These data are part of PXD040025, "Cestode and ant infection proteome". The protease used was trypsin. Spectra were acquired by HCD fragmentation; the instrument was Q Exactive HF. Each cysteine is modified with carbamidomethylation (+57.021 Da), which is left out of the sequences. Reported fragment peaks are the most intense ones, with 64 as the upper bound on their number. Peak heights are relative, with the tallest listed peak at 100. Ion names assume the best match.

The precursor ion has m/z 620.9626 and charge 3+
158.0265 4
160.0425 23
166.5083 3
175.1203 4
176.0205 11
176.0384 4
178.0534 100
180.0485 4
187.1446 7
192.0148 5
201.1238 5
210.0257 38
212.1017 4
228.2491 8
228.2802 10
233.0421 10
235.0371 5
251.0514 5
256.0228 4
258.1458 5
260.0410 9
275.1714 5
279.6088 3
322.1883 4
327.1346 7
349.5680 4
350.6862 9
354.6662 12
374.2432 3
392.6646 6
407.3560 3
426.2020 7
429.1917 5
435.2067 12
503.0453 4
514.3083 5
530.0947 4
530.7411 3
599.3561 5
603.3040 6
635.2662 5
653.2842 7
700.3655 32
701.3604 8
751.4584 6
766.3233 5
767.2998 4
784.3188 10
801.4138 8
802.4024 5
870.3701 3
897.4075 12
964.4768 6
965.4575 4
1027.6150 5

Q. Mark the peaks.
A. 258.1458 y2-NH3; 275.1714 y2; 350.6862 y6^2; 374.2432 y3; 392.6646 b7^2; 426.2020 internal-PNDV; 429.1917 b4; 530.7411 b9^2; 603.3040 y5; 635.2662 b6-H2O; 653.2842 b6; 700.3655 y6; 766.3233 b7-H2O; 784.3188 b7; 801.4138 y7; 897.4075 b8; 964.4768 y8

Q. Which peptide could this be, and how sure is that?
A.
1. GAYHHSMIYTPNDVQK	almost certain

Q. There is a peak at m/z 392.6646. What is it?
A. It is b7^2 at m/z 392.6646: the first 7 residues (GAYHHSM), charge 2+.

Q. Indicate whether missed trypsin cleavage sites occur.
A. None present.

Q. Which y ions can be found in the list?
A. y2, y3, y5, y6, y7 and y8.